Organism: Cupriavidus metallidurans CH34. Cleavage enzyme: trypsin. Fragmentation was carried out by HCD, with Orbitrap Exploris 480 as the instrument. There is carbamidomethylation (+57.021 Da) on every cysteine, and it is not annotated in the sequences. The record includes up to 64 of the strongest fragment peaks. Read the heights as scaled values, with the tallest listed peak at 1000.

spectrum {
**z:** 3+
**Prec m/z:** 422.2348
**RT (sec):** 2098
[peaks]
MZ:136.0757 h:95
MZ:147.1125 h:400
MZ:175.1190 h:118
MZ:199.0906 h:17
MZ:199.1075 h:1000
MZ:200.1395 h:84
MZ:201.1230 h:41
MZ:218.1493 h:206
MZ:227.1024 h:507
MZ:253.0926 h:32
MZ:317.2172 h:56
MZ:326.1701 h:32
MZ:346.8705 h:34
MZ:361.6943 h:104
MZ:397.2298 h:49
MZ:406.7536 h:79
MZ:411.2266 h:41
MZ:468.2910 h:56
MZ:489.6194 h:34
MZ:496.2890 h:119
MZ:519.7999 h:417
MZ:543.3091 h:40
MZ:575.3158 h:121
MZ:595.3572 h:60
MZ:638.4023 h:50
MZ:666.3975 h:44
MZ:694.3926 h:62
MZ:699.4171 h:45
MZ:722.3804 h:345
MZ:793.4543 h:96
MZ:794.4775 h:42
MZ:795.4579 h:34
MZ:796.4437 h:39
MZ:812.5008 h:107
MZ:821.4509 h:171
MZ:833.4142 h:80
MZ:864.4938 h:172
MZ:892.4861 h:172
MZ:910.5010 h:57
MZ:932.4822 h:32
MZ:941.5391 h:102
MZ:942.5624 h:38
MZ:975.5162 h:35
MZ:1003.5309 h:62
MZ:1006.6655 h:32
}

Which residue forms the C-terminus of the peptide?
Lysine (K)

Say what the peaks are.
* 147.11 = y1
* 199.11 = a2
* 200.14 = y2-H2O
* 201.12 = y2-NH3
* 218.15 = y2
* 227.10 = b2
* 317.22 = y3
* 326.17 = internal-PEV
* 346.87 = y9^3+
* 361.69 = b6^2+
* 406.75 = y7^2+
* 496.29 = internal-PEIR
* 519.80 = y9^2+
* 543.31 = y5
* 575.32 = y10-H2O^2+
* 699.42 = y6
* 722.38 = b6
* 812.50 = y7
* 941.54 = y8

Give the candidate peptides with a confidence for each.
PEPEIRPEVAK 99%